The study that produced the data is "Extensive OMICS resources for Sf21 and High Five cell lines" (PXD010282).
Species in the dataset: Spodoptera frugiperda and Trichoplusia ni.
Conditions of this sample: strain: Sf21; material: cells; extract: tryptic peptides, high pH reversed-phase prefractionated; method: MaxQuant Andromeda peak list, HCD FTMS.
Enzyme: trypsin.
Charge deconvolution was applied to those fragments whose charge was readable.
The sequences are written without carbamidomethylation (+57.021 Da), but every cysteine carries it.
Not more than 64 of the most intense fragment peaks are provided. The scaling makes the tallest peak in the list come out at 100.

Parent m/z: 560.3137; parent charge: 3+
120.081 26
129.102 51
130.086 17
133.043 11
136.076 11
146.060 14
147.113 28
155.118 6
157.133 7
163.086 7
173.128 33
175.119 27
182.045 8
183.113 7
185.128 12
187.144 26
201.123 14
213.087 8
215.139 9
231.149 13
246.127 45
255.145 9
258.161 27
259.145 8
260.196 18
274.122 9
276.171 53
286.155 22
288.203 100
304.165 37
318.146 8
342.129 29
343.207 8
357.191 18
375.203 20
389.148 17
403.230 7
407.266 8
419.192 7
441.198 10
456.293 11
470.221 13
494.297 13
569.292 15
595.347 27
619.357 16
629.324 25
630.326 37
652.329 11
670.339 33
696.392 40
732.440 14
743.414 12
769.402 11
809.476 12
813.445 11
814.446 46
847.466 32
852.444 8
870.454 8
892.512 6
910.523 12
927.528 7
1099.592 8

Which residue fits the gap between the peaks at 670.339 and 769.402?
The difference is 99.063, which corresponds to valine (V), residue mass 99.068.

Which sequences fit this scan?
#1 TVKPDEVTLTTSFLK (99%)

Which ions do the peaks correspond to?
120.08 F immonium | 129.10 y1-18 | 130.09 y1-17 | 147.11 y1 | 173.13 a2 | 183.11 b2-18 | 201.12 b2 | 260.20 y2 | 342.13 internal PDE | 407.27 y3 | 441.20 internal PDEV | 470.22 internal KPDE | 494.30 y4 | 595.35 y5 | 652.33 b6-18 | 670.34 b6 | 696.39 y6 | 769.40 b7 | 809.48 y7 | 852.44 b8-18 | 870.45 b8 | 892.51 y8-18 | 910.52 y8

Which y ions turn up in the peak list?
y1, y2, y3, y4, y5, y6, y7 and y8.

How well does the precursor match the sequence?
The m/z calculates to 560.3136, so the error is +0.2 ppm.

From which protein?
Small ribosomal subunit protein mS29 (LOC118281813, A0A9R0DKL5, Spodoptera frugiperda), residues 258 to 272.